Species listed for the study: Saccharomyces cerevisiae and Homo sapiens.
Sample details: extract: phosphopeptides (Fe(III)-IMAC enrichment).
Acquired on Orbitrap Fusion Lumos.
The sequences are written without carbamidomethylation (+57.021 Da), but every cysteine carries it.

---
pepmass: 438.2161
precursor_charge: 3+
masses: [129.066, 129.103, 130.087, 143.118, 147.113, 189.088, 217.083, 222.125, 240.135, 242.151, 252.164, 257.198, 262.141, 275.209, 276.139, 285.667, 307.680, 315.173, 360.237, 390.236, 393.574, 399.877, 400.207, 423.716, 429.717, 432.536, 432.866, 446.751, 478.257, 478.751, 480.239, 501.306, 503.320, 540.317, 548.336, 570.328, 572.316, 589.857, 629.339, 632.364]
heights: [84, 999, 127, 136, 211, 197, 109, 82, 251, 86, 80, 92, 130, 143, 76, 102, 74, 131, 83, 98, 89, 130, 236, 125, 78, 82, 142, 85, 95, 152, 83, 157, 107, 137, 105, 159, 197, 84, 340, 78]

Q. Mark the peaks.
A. 147.113 = y1, 275.209 = y2, 501.306 = y4, 129.066 = b2, 242.151 = b3, 129.103 = y1-H2O, 130.087 = y1-NH3, 257.198 = y2-H2O, 570.328 = y5-H3PO4, 285.667 = y5-H3PO4^2, 572.316 = y10-H3PO4^2

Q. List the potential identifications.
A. {"AGLQM(+15.99)KS(+79.97)PEKK": 0.99}

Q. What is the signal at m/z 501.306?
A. The peak at m/z 501.306 is y4: the last 4 residues (PEKK), charge 1+.